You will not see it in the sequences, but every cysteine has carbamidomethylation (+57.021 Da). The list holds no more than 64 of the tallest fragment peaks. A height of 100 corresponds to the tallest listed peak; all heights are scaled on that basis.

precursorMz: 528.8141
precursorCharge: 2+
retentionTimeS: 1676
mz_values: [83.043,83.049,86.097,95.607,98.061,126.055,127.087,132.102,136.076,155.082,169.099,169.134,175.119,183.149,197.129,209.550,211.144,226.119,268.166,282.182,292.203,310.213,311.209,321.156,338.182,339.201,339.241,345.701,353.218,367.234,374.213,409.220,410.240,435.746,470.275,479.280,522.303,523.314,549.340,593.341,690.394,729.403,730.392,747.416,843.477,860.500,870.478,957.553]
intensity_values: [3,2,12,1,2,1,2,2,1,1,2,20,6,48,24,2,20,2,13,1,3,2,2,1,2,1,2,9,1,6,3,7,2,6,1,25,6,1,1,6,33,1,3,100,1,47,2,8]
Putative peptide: VPLGPALAYR - very strong
Theoretical neutral mass: 1055.6128 Da | Error: +0.8 ppm | Cleavages seen: 9 of 9 | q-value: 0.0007 | Measured neutral mass: 1055.614 Da | Stretches of unproven order: none
Identified fragments: 175.119: y1; 338.182: y2; 409.220: y3; 522.303: y4; 593.341: y5; 690.394: y6; 345.701: y6^2; 747.416: y7; 374.213: y7^2; 860.500: y8; 957.553: y9; 479.280: y9^2; 197.129: b2; 310.213: b3; 367.234: b4; 321.156: y2-NH3; 730.392: y7-NH3; 843.477: y8-NH3; 292.203: b3-H2O; 169.134: a2; 339.241: a4; 127.087: internal GP-CO; 155.082: internal GP; 169.099: internal PA; 183.149: internal PL-CO; 211.144: internal PL; 226.119: internal GPA; 268.166: internal PLG; 282.182: internal PAL; 339.201: internal LGPA; 353.218: internal PALA; 549.340: internal PLGPAL; 86.097: imm. L/I; 136.076: imm. Y

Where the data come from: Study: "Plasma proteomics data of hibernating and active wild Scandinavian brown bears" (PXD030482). Sample source (organism): Ursus arctos arctos. Sample details: material: blood plasma (EDTA); extract: 50K MWCO filter permeate. Digested with trypsin. Which instrument and fragmentation? Q Exactive HF and HCD.